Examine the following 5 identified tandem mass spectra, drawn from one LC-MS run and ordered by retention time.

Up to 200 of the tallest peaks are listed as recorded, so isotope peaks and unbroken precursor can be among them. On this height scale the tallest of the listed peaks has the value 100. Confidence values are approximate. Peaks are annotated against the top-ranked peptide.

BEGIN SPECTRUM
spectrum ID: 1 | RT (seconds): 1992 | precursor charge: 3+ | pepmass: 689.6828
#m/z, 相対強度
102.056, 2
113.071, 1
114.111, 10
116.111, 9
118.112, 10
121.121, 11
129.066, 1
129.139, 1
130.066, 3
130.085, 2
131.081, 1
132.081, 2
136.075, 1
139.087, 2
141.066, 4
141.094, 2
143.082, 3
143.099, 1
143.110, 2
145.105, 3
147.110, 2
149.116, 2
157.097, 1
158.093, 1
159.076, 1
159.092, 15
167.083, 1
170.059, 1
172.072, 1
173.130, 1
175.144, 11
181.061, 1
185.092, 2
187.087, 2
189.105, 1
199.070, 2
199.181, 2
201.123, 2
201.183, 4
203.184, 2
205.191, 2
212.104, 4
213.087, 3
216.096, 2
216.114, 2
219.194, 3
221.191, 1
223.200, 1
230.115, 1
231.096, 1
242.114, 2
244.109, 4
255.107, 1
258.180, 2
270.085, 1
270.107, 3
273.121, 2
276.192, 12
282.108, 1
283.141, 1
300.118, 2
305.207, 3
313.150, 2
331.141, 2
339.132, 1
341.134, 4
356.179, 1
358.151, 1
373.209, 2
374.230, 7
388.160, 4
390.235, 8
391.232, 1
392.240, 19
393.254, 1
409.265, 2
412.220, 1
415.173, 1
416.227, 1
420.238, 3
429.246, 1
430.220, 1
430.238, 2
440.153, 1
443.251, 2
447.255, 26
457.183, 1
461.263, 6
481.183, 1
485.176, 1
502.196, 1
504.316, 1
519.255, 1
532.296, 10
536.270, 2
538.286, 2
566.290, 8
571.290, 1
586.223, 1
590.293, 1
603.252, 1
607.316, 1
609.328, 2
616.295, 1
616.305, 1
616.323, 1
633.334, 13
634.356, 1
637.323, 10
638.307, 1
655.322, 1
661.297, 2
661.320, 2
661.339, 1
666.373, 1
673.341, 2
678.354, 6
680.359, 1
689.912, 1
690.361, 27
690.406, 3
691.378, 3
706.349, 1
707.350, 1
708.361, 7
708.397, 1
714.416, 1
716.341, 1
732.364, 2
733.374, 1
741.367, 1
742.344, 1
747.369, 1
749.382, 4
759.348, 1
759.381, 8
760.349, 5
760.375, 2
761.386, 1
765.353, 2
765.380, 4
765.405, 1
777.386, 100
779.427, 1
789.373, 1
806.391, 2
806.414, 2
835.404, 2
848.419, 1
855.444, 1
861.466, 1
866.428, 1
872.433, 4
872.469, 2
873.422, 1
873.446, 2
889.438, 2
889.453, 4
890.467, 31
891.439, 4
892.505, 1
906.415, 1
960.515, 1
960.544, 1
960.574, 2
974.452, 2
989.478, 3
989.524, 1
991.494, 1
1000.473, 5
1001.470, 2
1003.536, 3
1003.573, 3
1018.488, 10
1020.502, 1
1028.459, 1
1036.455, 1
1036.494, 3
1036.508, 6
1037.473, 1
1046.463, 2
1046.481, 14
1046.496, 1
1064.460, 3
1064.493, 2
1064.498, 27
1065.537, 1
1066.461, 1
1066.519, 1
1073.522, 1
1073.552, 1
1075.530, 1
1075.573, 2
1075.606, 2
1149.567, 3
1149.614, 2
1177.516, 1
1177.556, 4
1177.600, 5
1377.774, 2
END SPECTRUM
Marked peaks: 102.056 -> Imm-E, 114.111 -> reporter, 116.111 -> reporter, 118.112 -> reporter, 121.121 -> reporter, 158.093 -> y1-NH3, 392.240 -> b1, 607.316 -> y11-H2O++, 616.323 -> y11++, 708.361 -> y13-NH3++, 749.382 -> b4, 872.433 -> y8-H2O, 873.422 -> y8-NH3, 890.467 -> y8, 1003.536 -> y9, 1046.496 -> b7-H2O, 1064.498 -> b7, 1177.600 -> b8
ID: (itraq8)-SNENSEVITPGHSHVR
ID confidence: 85%
Error: -8.8 ppm
Protein: Solute carrier family 39 member 10 (SLC39A10, A0ABI7XV87)
Observed mass: 2066.027 Da

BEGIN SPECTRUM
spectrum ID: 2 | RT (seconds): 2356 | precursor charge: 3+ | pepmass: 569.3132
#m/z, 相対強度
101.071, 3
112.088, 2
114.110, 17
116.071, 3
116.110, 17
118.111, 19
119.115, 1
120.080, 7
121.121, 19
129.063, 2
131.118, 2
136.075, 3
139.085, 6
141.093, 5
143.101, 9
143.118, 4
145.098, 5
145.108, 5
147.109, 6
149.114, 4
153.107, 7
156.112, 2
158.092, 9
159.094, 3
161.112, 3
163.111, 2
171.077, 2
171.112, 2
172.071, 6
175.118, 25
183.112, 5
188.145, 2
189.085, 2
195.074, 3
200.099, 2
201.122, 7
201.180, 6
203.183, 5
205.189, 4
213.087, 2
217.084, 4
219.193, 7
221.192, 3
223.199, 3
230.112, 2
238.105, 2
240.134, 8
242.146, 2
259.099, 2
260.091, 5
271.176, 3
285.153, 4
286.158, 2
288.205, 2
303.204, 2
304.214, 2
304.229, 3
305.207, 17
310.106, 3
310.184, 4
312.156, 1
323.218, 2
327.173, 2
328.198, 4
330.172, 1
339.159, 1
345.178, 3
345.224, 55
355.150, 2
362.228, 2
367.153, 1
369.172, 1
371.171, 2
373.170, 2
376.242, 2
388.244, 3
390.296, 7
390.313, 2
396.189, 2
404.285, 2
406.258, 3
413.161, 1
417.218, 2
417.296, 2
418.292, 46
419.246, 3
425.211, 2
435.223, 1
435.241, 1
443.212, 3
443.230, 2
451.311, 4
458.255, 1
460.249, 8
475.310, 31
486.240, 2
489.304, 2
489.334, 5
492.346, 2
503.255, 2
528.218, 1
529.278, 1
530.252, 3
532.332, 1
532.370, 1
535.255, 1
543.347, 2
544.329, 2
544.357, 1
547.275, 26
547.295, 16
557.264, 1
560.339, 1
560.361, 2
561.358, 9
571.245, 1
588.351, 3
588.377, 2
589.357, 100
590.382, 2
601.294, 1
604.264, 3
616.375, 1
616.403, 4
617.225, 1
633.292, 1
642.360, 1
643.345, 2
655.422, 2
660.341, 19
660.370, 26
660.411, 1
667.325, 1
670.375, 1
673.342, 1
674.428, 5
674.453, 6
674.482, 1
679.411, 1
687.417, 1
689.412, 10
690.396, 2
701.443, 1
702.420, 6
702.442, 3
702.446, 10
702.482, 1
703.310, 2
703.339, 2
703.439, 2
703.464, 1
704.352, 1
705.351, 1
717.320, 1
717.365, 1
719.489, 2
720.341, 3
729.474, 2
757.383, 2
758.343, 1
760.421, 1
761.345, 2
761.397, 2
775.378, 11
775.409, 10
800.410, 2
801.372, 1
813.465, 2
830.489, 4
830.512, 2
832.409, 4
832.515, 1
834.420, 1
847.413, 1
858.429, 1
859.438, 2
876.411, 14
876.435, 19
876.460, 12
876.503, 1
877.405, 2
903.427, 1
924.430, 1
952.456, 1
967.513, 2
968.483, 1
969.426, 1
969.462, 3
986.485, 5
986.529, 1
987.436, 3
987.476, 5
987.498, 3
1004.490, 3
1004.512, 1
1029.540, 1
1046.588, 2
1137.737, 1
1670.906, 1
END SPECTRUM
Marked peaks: 101.071 -> Imm-Q, 114.110 -> reporter, 116.110 -> reporter, 118.111 -> reporter, 119.115 -> reporter, 121.121 -> reporter, 143.118 -> internal GL-CO, 158.092 -> y1-NH3, 171.112 -> internal GL, 172.071 -> internal GN, 175.118 -> y1, 183.112 -> internal LS-H2O, 201.122 -> internal LS, 230.112 -> internal QT, 271.176 -> y2-NH3, 285.153 -> internal GNL, 288.205 -> y2, 328.198 -> y3-NH3, 345.224 -> y3, 373.170 -> internal LSDG, 390.296 -> a1, 418.292 -> b1, 443.230 -> y4-NH3, 460.249 -> y4, 475.310 -> b2, 529.278 -> y5-H2O, 530.252 -> y5-NH3, 547.275 -> y5, 561.358 -> a3, 589.357 -> b3, 642.360 -> y6-H2O, 643.345 -> y6-NH3, 660.370 -> y6, 702.446 -> b4, 757.383 -> y7-H2O, 775.409 -> y7, 813.465 -> b5-NH3, 830.512 -> b5, 858.429 -> y8-H2O, 876.435 -> y8, 986.485 -> y9-H2O, 987.476 -> y9-NH3, 1004.490 -> y9, 1029.540 -> b7-NH3, 1046.588 -> b7
ID: (itraq8)-IGNLQTDLSDGLR
ID confidence: 99%
Error: -7.9 ppm
Protein: Calponin-homology (CH) domain-containing protein (FLNB, A0ABI7YC43)
Observed mass: 1704.918 Da

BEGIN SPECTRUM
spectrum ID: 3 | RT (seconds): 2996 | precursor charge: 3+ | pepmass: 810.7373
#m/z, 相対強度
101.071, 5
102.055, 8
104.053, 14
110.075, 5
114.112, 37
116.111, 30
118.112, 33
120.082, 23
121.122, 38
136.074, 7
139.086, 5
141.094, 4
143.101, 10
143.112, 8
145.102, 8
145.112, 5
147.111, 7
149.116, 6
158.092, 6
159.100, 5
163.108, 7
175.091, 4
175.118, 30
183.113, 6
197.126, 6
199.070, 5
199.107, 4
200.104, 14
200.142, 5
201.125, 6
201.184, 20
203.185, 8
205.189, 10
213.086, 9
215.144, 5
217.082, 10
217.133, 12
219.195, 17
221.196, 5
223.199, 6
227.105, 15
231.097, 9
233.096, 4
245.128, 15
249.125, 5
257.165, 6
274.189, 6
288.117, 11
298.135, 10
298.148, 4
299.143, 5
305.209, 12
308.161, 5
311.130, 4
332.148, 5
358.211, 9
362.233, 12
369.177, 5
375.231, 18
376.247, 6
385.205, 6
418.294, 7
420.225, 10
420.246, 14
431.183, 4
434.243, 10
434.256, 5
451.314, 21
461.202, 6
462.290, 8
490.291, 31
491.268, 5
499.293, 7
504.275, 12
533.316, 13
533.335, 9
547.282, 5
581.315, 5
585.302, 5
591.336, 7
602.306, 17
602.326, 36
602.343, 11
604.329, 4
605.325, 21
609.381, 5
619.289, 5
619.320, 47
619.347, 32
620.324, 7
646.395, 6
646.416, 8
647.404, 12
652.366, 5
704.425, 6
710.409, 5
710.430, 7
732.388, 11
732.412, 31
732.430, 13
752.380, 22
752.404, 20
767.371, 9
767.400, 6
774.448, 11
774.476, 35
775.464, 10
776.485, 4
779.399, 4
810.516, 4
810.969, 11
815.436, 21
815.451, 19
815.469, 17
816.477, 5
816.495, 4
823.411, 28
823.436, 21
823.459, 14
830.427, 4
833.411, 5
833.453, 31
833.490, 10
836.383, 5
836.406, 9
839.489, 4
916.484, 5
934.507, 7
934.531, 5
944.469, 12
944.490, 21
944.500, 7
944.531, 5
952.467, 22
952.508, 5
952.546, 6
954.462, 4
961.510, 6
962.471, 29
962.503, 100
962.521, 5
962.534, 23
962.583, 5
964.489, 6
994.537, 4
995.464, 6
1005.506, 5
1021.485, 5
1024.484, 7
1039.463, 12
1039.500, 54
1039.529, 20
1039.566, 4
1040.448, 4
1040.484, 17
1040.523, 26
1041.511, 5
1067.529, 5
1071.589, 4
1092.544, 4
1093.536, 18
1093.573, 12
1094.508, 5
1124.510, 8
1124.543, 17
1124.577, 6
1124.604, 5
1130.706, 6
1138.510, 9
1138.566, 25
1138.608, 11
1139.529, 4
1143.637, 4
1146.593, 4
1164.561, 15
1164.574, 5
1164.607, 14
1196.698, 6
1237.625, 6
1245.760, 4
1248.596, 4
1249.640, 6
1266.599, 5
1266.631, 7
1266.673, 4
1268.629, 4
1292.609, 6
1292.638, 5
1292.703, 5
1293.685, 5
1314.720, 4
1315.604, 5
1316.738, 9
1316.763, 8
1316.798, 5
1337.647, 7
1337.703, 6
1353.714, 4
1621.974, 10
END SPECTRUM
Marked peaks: 101.071 -> Imm-Q, 102.055 -> Imm-E, 104.053 -> Imm-M, 114.112 -> reporter, 116.111 -> reporter, 118.112 -> reporter, 121.122 -> reporter, 158.092 -> y1-NH3, 175.118 -> y1, 199.070 -> internal SE-H2O, 200.104 -> internal AQ, 213.086 -> internal TE-H2O, 217.082 -> internal SE, 231.097 -> internal TE, 274.189 -> y2, 288.117 -> internal SEA, 305.209 -> tag ion, 358.211 -> y3-NH3, 362.233 -> b1, 375.231 -> y3, 462.290 -> a2, 490.291 -> b2, 504.275 -> y4, 591.336 -> a3, 602.306 -> b3-NH3, 605.325 -> y5, 619.347 -> b3, 704.425 -> a4, 732.412 -> b4, 752.404 -> y6, 815.451 -> b5-H2O, 823.436 -> y7, 833.453 -> b5, 934.507 -> a6, 944.500 -> b6-H2O, 952.467 -> y8, 962.471 -> y17-NH3++, 962.503 -> b6, 1021.485 -> y9-H2O, 1039.500 -> y9, 1093.536 -> b7, 1138.566 -> y10, 1146.593 -> b8-H2O, 1164.607 -> b8, 1248.596 -> y11-H2O, 1266.631 -> y11, 1292.638 -> b9, 1337.647 -> y12
ID: (itraq8)-GQELTEMAQVSEAFTETVR
ID confidence: 99%
Error: -6.2 ppm
Protein: Alpha-2-macroglobulin (A2M, A0ABI7YCN6)
Observed mass: 2429.190 Da

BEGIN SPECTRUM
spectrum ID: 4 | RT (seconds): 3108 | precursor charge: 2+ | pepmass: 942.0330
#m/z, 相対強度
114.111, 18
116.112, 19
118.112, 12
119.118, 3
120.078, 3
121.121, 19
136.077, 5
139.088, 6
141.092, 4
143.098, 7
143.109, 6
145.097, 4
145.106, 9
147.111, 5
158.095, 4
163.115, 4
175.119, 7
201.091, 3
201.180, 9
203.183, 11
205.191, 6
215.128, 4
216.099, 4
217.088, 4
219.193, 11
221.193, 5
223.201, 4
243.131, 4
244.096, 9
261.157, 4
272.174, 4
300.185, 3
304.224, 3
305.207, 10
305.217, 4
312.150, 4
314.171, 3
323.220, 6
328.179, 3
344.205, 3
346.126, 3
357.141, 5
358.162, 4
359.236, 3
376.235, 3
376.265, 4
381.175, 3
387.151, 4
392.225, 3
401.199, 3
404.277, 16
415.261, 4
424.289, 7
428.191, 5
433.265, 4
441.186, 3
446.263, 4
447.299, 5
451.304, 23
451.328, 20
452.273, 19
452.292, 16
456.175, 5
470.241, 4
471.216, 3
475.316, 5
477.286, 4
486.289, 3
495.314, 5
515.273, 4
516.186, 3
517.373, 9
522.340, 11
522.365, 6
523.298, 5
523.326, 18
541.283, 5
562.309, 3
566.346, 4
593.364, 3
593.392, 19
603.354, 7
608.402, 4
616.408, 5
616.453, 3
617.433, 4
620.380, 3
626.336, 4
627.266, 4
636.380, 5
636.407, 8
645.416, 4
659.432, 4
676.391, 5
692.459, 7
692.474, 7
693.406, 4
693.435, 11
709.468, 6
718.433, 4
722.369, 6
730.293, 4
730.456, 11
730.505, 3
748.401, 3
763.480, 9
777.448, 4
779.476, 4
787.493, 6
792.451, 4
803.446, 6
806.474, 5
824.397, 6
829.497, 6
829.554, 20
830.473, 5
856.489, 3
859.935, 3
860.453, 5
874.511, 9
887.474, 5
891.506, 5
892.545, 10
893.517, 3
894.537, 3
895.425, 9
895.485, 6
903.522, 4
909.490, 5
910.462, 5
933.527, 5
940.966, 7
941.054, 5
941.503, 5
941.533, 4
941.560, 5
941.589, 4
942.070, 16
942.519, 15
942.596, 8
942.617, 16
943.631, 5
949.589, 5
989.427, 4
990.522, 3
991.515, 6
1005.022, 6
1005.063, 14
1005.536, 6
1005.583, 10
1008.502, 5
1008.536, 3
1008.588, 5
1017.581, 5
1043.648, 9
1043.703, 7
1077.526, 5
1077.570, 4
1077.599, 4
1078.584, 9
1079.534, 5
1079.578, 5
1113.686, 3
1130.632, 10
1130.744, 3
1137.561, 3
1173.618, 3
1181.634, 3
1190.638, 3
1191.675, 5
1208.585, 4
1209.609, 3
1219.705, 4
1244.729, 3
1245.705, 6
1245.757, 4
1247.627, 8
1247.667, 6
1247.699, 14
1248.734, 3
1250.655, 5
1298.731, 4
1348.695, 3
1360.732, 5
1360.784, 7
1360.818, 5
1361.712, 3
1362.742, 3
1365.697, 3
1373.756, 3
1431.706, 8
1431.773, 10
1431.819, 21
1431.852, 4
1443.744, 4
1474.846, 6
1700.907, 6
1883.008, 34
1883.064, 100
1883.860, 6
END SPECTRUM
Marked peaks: 114.111 -> reporter, 116.112 -> reporter, 118.112 -> reporter, 119.118 -> reporter, 121.121 -> reporter, 158.095 -> y1-NH3, 175.119 -> y1, 305.217 -> tag ion, 424.289 -> a1, 452.292 -> b1, 523.326 -> b2, 636.407 -> b3, 676.391 -> y6, 693.435 -> b4, 933.527 -> y9, 1077.570 -> y11, 1247.667 -> y13, 1360.784 -> y14, 1431.819 -> y15
ID: (itraq8)-FALGLSGGSLVSMLAR
ID confidence: 90%
Error: -7.4 ppm
Protein: 6-phosphogluconolactonase (PGLS, A0ABI8AAY0)
Observed mass: 1882.051 Da

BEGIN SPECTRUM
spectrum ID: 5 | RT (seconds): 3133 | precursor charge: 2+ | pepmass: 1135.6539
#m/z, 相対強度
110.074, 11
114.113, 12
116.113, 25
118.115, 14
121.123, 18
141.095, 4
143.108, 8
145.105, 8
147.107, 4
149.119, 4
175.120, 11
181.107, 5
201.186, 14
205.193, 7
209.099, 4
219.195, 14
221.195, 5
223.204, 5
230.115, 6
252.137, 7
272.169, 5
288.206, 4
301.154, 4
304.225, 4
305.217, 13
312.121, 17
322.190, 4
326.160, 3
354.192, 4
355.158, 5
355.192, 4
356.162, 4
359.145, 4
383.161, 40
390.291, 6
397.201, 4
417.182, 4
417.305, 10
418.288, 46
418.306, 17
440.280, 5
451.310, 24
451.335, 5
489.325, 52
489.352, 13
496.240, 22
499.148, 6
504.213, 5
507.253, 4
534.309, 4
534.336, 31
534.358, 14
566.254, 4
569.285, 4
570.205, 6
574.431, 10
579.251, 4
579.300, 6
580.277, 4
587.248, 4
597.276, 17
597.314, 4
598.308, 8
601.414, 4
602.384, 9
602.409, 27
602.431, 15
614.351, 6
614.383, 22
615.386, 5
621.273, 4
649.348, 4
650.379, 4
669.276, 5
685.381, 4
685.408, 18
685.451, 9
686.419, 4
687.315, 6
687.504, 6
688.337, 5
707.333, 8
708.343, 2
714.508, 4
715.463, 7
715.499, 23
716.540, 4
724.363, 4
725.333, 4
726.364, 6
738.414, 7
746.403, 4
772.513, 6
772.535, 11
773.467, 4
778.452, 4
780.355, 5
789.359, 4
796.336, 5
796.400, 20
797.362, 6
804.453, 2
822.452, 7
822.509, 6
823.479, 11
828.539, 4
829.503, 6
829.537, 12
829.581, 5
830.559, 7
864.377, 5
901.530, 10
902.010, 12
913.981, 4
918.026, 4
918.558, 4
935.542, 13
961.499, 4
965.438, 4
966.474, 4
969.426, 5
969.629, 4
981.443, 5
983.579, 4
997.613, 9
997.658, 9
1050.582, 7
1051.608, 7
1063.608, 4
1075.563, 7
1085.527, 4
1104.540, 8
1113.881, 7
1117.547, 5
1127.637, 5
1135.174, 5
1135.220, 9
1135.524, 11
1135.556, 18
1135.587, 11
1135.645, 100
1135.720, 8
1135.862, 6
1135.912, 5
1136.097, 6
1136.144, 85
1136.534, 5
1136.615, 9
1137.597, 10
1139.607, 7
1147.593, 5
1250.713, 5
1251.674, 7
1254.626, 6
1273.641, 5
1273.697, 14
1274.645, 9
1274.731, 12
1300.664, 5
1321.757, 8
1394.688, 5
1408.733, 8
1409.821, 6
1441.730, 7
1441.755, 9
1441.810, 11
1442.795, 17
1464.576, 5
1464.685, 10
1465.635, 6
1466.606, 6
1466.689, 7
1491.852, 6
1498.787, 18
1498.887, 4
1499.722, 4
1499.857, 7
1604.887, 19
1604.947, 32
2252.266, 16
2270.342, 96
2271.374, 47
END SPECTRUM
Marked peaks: 114.113 -> reporter, 116.113 -> reporter, 118.115 -> reporter, 121.123 -> reporter, 175.120 -> y1, 288.206 -> y2, 390.291 -> a1, 418.288 -> b1, 489.325 -> b2, 534.336 -> y4, 574.431 -> a3, 602.409 -> b3, 649.348 -> y5, 687.504 -> a4, 715.499 -> b4, 772.513 -> b5, 829.537 -> b6, 969.629 -> a8, 997.613 -> b8, 1135.645 -> parent++, 1273.697 -> y12, 1441.755 -> y14, 1491.852 -> b14-NH3, 1498.787 -> y15, 1604.947 -> b15-NH3
ID: (itraq8)-LALLGGPAPNTGAALDFVLR
ID confidence: 90%
Error: -7.4 ppm
Protein: Collagen type VI alpha 3 chain (COL6A3, A0ABI7X184)
Observed mass: 2269.293 Da

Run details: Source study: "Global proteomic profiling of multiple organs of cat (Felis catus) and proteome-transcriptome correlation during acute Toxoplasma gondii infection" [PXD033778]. Sample species: Felis catus. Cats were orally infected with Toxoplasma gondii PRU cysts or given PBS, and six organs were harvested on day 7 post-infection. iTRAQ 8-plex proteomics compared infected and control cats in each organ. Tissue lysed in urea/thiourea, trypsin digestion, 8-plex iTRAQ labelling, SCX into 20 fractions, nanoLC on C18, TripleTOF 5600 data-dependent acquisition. Conditions of this sample: time: 7 days post-infection. Proteins were cut into peptides with trypsin. The experiment used TripleTOF 5600 as its mass spectrometer.